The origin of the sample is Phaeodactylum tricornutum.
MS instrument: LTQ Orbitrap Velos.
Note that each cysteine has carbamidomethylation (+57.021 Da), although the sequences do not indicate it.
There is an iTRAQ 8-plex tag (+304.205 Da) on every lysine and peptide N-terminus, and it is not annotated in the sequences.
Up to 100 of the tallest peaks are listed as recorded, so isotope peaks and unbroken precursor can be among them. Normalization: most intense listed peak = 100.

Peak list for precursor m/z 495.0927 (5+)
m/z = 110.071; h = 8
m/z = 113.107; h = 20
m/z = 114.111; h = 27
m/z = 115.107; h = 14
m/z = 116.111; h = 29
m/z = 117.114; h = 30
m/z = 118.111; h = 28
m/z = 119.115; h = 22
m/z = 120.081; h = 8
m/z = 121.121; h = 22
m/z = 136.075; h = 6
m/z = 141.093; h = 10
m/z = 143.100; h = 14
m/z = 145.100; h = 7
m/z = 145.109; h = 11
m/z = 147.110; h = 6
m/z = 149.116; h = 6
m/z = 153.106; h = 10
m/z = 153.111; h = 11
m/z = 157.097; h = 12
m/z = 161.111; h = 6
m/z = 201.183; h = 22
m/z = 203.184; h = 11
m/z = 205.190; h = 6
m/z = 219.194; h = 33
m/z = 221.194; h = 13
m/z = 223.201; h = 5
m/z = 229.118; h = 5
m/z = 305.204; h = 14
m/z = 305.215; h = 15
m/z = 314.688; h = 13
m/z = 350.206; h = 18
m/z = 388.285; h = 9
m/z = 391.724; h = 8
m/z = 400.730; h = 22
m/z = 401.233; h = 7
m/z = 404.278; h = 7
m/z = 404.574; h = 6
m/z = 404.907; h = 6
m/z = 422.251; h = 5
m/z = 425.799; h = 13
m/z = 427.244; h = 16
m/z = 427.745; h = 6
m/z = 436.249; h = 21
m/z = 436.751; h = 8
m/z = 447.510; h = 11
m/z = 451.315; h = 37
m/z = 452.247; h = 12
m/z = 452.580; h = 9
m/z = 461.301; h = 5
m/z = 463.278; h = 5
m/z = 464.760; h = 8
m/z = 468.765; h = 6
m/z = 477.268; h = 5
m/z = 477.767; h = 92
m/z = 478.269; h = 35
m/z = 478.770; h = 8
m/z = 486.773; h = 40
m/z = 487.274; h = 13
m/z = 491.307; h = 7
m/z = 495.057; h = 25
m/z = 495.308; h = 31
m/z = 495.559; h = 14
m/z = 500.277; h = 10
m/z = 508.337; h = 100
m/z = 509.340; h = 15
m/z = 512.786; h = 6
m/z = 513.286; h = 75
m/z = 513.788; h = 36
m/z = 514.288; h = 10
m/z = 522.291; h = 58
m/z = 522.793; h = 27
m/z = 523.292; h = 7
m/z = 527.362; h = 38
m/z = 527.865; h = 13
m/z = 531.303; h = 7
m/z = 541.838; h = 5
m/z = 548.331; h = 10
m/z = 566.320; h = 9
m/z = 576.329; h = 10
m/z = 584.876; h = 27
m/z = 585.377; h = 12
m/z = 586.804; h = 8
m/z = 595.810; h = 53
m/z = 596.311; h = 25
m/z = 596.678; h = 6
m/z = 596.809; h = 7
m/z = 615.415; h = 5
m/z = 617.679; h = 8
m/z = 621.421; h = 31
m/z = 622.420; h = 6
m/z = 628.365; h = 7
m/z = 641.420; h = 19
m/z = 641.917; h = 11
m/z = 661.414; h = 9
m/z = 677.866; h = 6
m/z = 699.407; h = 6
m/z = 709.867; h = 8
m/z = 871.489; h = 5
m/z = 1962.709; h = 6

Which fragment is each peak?
m/z 451.32: y1 +K
m/z 508.34: y2 +G
m/z 621.42: y3 +L
m/z 527.36: y4(2+) +K
m/z 584.88: y5(2+) +D
m/z 641.42: y6(2+) +L
m/z 404.28: b1 +V
m/z 491.31: b2 +S
m/z 628.37: b3 +H
m/z 314.69: b3(2+)
m/z 699.41: b4 +A
m/z 350.21: b4(2+)
m/z 400.73: b5(2+) +T
m/z 871.49: b6 +A
m/z 436.25: b6(2+)
m/z 486.77: b7(2+) +T
m/z 522.29: b8(2+) +A
m/z 595.81: b9(2+) +M(ox)
m/z 709.87: b11(2+) +LD
m/z 617.68: b12(3+) +K
m/z 391.72: b5-H2O(2+)
m/z 427.24: b6-H2O(2+)
m/z 477.77: b7-H2O(2+)
m/z 513.29: b8-H2O(2+)
m/z 586.80: b9-H2O(2+)
m/z 229.12: internal-LD
m/z 548.33: internal-DK
m/z 661.41: internal-LDK
m/z 110.07: imm H
m/z 305.22: whole tag
m/z 113.11: tag reporter
m/z 114.11: tag reporter
m/z 115.11: tag reporter
m/z 116.11: tag reporter
m/z 117.11: tag reporter
m/z 118.11: tag reporter
m/z 119.12: tag reporter
m/z 121.12: tag reporter
m/z 401.23: b5(2+) isotope
m/z 427.75: b6-H2O(2+) isotope
m/z 436.75: b6(2+) isotope
m/z 478.27: b7-H2O(2+) isotope
m/z 478.77: b7-H2O(2+) 2nd isotope
m/z 487.27: b7(2+) isotope
m/z 509.34: y2 isotope
m/z 513.79: b8-H2O(2+) isotope
m/z 514.29: b8-H2O(2+) 2nd isotope
m/z 522.79: b8(2+) isotope
m/z 523.29: b8(2+) 2nd isotope
m/z 527.87: y4(2+) isotope
m/z 585.38: y5(2+) isotope
m/z 596.31: b9(2+) isotope
m/z 596.81: b9(2+) 2nd isotope
m/z 622.42: y3 isotope
m/z 641.92: y6(2+) isotope

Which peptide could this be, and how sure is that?
1. VSHATATAM(ox)LDKLGK (confident)

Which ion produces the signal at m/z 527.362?
Identity of m/z 527.362: y4(2+) - the last 4 residues (KLGK), charge 2+.

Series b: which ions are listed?
b1, b2, b3, b4, b5, b6, b7, b8, b9, b11 and b12.

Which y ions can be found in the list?
y1, y2, y3, y4, y5 and y6.